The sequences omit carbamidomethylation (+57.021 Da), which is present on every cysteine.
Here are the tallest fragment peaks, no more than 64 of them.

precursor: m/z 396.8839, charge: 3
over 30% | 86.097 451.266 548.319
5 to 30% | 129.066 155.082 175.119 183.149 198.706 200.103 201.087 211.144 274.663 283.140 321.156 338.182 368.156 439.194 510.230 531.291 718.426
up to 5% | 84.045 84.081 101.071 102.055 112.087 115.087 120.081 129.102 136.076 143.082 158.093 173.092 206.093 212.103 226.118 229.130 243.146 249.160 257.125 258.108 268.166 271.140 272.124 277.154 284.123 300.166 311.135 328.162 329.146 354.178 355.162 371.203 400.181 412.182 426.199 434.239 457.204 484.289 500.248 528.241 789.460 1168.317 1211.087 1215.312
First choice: AGAAEAGLPLYR
Est. probability: 0.99
Modifications: none
Formula: C53H85N15O16
Theoretical neutral mass: 1187.6299 Da
Matched intensity: 82%
Cleavages seen: 10 of 11
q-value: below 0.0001
Source protein: Enolase (ENO, Q27877)
Location: 121-132
Taxon: Schistosoma mansoni
Order not shown by the fragments: A1-G2
Ions assigned: 175.119 = y1, 338.182 = y2, 451.266 = y3, 548.319 = y4, 274.663 = y4++, 718.426 = y6, 789.460 = y7, 129.066 = b2, 200.103 = b3, 271.140 = b4, 400.181 = b5, 528.241 = b7, 158.093 = y1-NH3, 321.156 = y2-NH3, 434.239 = y3-NH3, 531.291 = y4-NH3, 510.230 = b7-H2O, 101.071 = a2, 243.146 = a4, 500.248 = a7, 115.087 = internal AA-CO, 143.082 = internal AA, 173.092 = internal AE-CO, 183.149 = internal LP-CO, 201.087 = internal AE, 211.144 = internal LP, 249.160 = internal LY-CO, 258.108 = internal EAG, 268.166 = internal GLP, 272.124 = internal AAE, 277.154 = internal LY, 329.146 = internal GAAE, 84.045 = immonium E-H2O, 86.097 = immonium L/I, 102.055 = immonium E, 112.087 = immonium R-NH3, 136.076 = immonium Y

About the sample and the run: organism=Schistosoma mansoni. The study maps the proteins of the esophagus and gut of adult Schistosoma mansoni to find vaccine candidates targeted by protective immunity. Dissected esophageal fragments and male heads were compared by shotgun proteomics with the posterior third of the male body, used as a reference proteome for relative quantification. Recorded for this sample: material: esophageal fragment; time: adult, 45 days after mouse infection. Enzyme used for proteolysis: trypsin.